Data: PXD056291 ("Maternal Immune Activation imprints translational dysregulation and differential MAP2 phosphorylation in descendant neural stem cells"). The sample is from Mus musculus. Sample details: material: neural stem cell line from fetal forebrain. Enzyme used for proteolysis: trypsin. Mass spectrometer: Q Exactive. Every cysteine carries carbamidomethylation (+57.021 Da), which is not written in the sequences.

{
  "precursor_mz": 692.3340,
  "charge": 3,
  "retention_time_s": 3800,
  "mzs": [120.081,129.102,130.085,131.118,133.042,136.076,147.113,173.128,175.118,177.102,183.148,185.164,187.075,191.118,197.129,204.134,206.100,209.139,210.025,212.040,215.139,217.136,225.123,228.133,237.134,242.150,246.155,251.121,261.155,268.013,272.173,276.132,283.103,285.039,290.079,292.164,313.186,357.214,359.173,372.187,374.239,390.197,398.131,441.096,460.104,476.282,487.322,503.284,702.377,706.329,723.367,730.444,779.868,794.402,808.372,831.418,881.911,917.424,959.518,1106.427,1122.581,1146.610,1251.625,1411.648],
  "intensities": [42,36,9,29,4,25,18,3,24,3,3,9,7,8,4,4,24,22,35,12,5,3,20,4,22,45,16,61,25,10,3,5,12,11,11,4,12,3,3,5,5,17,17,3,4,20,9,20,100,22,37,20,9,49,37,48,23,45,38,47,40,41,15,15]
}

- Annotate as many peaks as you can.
  y1	175.118
y4	476.282
y6	702.377
y7	831.418
y8	959.518
y9	1122.581
y10	1251.625
y11	1411.648
y11^2+	706.329
y12^2+	779.868
y13^2+	808.372
y14^2+	881.911
y15^2+	917.424
b2	242.150
b3	313.186
b2-NH3	225.123
internal TL-H2O	197.129
internal TL	215.139
internal AFG	276.132
internal CE	290.079
internal YK	292.164
imm. F	120.081
imm. C(cam)	133.042
imm. Y	136.076

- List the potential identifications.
  1. LQAFGFCEYKEPESTLR - 99%

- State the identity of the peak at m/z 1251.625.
  At m/z 1251.625: y10, corresponding to the last 10 residues (EYKEPESTLR), charge 1+.

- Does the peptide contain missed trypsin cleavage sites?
  It contains 1, located after K10.

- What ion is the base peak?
  At m/z 702.377 the ion is y6, which denotes the last 6 residues (PESTLR), charge 1+.